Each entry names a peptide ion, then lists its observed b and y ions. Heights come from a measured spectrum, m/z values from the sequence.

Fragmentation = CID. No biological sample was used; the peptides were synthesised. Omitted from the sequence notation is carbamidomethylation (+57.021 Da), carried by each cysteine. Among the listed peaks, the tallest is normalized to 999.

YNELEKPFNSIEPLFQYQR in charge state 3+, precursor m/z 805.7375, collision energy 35
278.114 27 b2
303.178 23 y2
371.188 14 y5 2+
389.193 10 b6 2+
407.156 34 b3
427.730 10 y6 2+
466.241 110 y3
476.256 486 y7 2+
511.253 3 b8 2+
520.240 34 b4
540.777 91 y8 2+
568.275 6 b9 2+
594.299 142 y4
597.319 30 y9 2+
611.791 55 b10 2+
640.835 10 y10 2+
649.283 144 b5
668.333 77 b11 2+
697.857 18 y11 2+
732.854 488 b12 2+
741.368 287 y5
771.391 12 y12 2+
777.378 122 b6
781.380 65 b13 2+
819.917 18 y13 2+
854.452 53 y6
883.965 43 y14 2+
948.486 87 y15 2+
951.505 999 y7
1021.499 20 b8
1057.017 17 b17 2+
1080.547 391 y8
1126.571 14 y18 2+
1135.542 29 b9
1193.631 20 y9
1222.574 39 b10
1280.663 12 y10
1335.658 94 b11
1394.706 1 y11
1464.701 206 b12
1561.753 1 b13
1638.828 1 y13
1674.837 1 b14

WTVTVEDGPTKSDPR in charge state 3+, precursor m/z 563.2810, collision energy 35
175.119 31 y1
194.103 3 y3 2+
272.172 480 y2
288.134 45 b2
352.190 3 y6 2+
387.199 7 y3
387.203 7 b3
400.717 6 y7 2+
429.227 36 y8 2+
474.231 8 y4
486.741 20 y9 2+
488.250 9 b4
551.262 71 y10 2+
587.319 18 b5
600.796 24 y11 2+
602.326 6 y5
607.806 13 b11 2+
651.320 88 y12 2+
651.322 88 b12 2+
700.854 256 y13 2+
703.373 6 y6
708.836 999 b13 2+
716.361 7 b6
751.378 78 y14 2+
831.388 25 b7
857.448 2 y8
888.410 3 b8
1086.510 4 b10

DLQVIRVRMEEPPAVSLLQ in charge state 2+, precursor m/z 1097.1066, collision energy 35
357.177 16 b3
373.245 3 y3
456.245 28 b4
460.277 13 y4
556.324 2 b9 2+
559.345 13 y5
569.329 12 b5
620.845 39 b10 2+
630.382 22 y6
685.361 85 y12 2+
685.366 85 b11 2+
725.430 74 b6
727.435 34 y7
733.893 14 b12 2+
734.895 9 y13 2+
782.419 20 b13 2+
812.946 12 y14 2+
817.938 74 b14 2+
824.488 911 y8
824.499 911 b7
867.472 44 b15 2+
869.488 36 y15 2+
910.988 139 b16 2+
919.022 30 y16 2+
953.530 256 y9
967.530 281 b17 2+
980.600 63 b8
983.051 49 y17 2+
1024.072 638 b18 2+
1039.593 999 y18 2+
1082.573 23 y10
1111.641 118 b9
1213.613 26 y11
1240.683 406 b10
1369.714 581 y12
1369.726 581 b11
1466.778 7 b12
1468.783 50 y13
1563.831 2 b13
1624.884 4 y14
1634.868 5 b14
1733.937 2 b15
1737.968 3 y15
1820.969 6 b16
1837.036 2 y16
1934.053 2 b17

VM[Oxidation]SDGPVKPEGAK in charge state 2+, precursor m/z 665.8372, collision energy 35
218.150 8 y2
247.111 121 b2
275.171 125 y3
315.184 1 y6 2+
334.143 33 b3
404.214 17 y4
413.245 10 y8 2+
415.707 4 b8 2+
441.756 240 y9 2+
449.170 335 b4
464.234 3 b9 2+
499.269 34 y10 2+
501.267 549 y5
506.192 24 b5
528.755 7 b10 2+
542.785 340 y11 2+
557.266 9 b11 2+
592.784 15 b12 2+
603.244 30 b6
616.303 306 y12 2+
629.362 200 y6
702.313 169 b7
728.430 14 y7
825.483 183 y8
830.408 82 b8
882.504 999 y9
927.460 6 b9
997.531 95 y10
1056.503 128 b10
1084.563 452 y11
1113.525 14 b11
1184.562 79 b12
1231.599 3 y12

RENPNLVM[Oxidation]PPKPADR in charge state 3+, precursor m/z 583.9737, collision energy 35
175.119 82 y1
181.095 5 y3 2+
229.622 4 y4 2+
249.127 3 b4 2+
286.151 35 b2
290.146 8 y2
293.669 17 y5 2+
306.148 103 b5 2+
342.195 87 y6 2+
361.183 15 y3
362.690 315 b6 2+
390.722 746 y7 2+
400.194 140 b3
412.225 171 b7 2+
458.236 294 y4
464.239 195 y8 2+
485.742 179 b8 2+
497.247 17 b4
513.774 36 y9 2+
534.269 19 b9 2+
570.316 24 y10 2+
586.331 19 y5
611.290 266 b5
627.337 8 y11 2+
675.864 44 y12 2+
683.383 262 y6
695.369 15 b12 2+
724.374 566 b6
732.885 32 y13 2+
780.436 999 y7
788.401 606 b14 2+
797.406 55 y14 2+
823.442 504 b7
927.472 193 y8
970.477 380 b8
1026.540 22 y9
1067.530 2 b9
1253.667 1 y11
1292.678 3 b11
1350.720 1 y12

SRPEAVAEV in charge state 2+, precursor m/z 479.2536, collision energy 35
244.140 303 b2
247.129 46 y2
271.140 1 b5 2+
318.166 76 y3
320.674 9 b6 2+
341.193 6 b3
356.193 53 b7 2+
417.234 21 y4
420.714 999 b8 2+
470.236 155 b4
488.271 3 y5
541.273 35 b5
617.314 1 y6
640.341 196 b6
711.378 169 b7
714.367 42 y7
840.421 191 b8
870.468 1 y8

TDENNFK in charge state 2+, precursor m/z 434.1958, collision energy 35
147.113 41 y1
217.082 422 b2
294.181 69 y2
326.158 19 y5 2+
346.124 61 b3
383.672 58 y6 2+
408.224 122 y3
460.167 16 b4
522.267 187 y4
574.210 24 b5
651.310 999 y5
721.279 36 b6
766.337 157 y6

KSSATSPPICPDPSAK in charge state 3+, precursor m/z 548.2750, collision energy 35
216.134 10 b2
218.150 4 y2
238.129 3 b5 2+
259.134 1 y5 2+
303.166 3 b3
305.182 4 y3
307.661 118 y6 2+
330.172 43 b7 2+
374.203 17 b4
378.698 154 b8 2+
387.676 322 y7 2+
402.235 94 y4
435.240 146 b9 2+
475.251 59 b5
515.255 999 b10 2+
541.271 244 y10 2+
562.283 76 b6
563.782 17 b11 2+
584.787 47 y11 2+
614.314 721 y6
621.295 68 b12 2+
635.311 11 y12 2+
659.336 22 b7
713.338 20 b14 2+
714.345 12 y14 2+
748.856 8 b15 2+
756.389 16 b8
757.861 34 y15 2+
774.345 225 y7
869.473 311 b9
887.429 18 y8
984.482 14 y9
1029.503 40 b10
1081.535 1 y10
1241.583 1 b12

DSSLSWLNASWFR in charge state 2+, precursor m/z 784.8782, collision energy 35
290.098 41 b3
322.187 426 y2
403.182 83 b4
447.235 2 y7 2+
490.214 139 b5
508.267 761 y3
540.275 21 y8 2+
583.791 20 y9 2+
595.299 988 y4
640.333 340 y10 2+
666.336 419 y5
676.294 213 b6
683.849 185 y11 2+
727.365 53 y12 2+
780.379 309 y6
789.378 34 b7
893.463 999 y7
903.421 159 b8
974.458 503 b9
1061.490 380 b10
1079.542 743 y8
1166.574 893 y9
1247.569 290 b11
1279.658 52 y10
1366.690 16 y11
1394.638 125 b12